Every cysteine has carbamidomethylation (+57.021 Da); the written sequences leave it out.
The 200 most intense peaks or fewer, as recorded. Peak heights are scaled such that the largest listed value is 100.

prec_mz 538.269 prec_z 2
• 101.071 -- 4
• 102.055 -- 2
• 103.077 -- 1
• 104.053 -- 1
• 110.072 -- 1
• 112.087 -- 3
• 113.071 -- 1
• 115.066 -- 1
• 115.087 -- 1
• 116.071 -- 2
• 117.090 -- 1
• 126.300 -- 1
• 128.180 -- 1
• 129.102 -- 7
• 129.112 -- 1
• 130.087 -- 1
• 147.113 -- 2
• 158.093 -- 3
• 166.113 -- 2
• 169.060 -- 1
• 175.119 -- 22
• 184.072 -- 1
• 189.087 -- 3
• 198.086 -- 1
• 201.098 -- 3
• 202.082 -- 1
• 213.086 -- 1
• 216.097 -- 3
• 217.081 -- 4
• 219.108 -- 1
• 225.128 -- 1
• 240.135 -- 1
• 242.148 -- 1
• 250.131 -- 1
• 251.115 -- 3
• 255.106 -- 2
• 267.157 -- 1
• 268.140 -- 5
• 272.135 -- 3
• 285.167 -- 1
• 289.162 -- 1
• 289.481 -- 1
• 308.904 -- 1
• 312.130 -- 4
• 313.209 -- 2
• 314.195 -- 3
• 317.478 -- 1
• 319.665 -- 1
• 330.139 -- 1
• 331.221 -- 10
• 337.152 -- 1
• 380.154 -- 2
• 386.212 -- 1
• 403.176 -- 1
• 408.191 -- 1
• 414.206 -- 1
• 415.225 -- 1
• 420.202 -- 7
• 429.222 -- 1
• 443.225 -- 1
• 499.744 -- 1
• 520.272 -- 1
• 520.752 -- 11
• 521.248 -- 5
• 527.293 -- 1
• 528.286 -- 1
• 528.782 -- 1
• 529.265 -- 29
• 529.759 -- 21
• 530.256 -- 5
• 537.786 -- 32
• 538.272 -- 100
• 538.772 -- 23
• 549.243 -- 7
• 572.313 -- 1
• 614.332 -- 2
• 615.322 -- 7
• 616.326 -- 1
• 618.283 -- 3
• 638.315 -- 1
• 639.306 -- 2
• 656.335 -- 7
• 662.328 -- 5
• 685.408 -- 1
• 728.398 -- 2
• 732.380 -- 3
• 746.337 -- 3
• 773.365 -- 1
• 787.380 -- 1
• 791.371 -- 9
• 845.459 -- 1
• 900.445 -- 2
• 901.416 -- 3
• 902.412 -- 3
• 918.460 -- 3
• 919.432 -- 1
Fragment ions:
175.119  y(1) +R
289.162  y(2) +N
420.202  y(3) +M
549.243  y(4) +E
662.328  y(5) +I
791.371  y(6) +E
285.167  b(2) +QR
414.206  b(3) +E
527.293  b(4) +I
656.335  b(5) +E
787.380  b(6) +M
901.416  b(7) +N
158.093  y(1)-NH3
272.135  y(2)-NH3
403.176  y(3)-NH3
773.365  y(6)-H2O
267.157  b(2)-H2O
268.140  b(2)-NH3
639.306  b(5)-NH3
319.665  b(5)-H2O²⁺
101.071  a(1)
386.212  a(3)
529.265  p-H2O²⁺
529.759  p-NH3²⁺
538.272  p²⁺
102.055  imm. E
104.053  imm. M
112.087  imm. R-NH3
129.112  imm. R
530.256  p-NH3²⁺ M+1
538.772  p²⁺ M+1
902.412  b(7) M+1
Matches: {"QREIEMNR": "99%"}
PTMs: none
Matched intensity: 63%
Source protein: Unconventional myosin-VI (MYO6, Q9UM54)
Precursor neutral mass: 1074.523 Da
Residues whose order the peaks leave open: Q1-R2

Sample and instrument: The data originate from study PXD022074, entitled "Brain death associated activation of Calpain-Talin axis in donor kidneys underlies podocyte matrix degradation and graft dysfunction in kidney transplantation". The sample material stems from Homo sapiens. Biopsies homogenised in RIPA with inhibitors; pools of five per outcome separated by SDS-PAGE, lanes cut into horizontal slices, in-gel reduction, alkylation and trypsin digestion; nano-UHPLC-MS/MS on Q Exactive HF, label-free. The sample: run type: fraction series; material: kidney cortex biopsy, pooled; fraction: gel slice 06. The protease here was trypsin. Spectrometer: Q Exactive HF.